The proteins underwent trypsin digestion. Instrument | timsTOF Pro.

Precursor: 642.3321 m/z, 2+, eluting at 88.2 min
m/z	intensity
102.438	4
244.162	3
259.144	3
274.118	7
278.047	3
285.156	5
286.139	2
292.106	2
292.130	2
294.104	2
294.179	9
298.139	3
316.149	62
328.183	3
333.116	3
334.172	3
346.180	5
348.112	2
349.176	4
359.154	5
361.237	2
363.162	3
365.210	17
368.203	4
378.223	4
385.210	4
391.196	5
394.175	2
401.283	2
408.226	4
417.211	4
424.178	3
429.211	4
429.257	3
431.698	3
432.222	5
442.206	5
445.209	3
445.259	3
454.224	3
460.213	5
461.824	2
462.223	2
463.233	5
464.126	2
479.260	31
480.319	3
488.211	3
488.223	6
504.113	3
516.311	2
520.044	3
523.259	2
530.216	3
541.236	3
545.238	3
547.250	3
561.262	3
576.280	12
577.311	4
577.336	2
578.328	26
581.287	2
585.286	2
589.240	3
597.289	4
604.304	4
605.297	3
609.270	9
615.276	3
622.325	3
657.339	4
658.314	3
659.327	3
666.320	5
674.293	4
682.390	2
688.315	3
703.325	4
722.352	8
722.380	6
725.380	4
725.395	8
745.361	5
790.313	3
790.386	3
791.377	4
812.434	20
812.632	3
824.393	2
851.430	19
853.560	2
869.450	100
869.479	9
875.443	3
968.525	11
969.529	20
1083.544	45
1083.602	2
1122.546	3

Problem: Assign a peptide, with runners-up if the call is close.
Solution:
* SLDVGSFVNAFK (firm)

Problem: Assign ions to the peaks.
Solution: 274.118 = GSF-H2O internal, 285.156 = VNA internal, 292.130 = GSF internal, 294.179 = y2, 298.139 = b3-H2O, 316.149 = b3, 359.154 = DVGS internal, 385.210 = LDVG internal, 391.196 = VGSF internal, 432.222 = FVNA internal, 454.224 = b5-H2O, 479.260 = y4, 578.328 = y5, 725.395 = y6, 812.434 = y7, 851.430 = y8-H2O, 869.450 = y8, 968.525 = y9, 1083.544 = y10

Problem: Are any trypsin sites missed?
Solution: None.

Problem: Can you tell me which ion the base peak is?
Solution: You are looking at y8 at m/z 869.450, which corresponds to the last 8 residues (GSFVNAFK), charge 1+.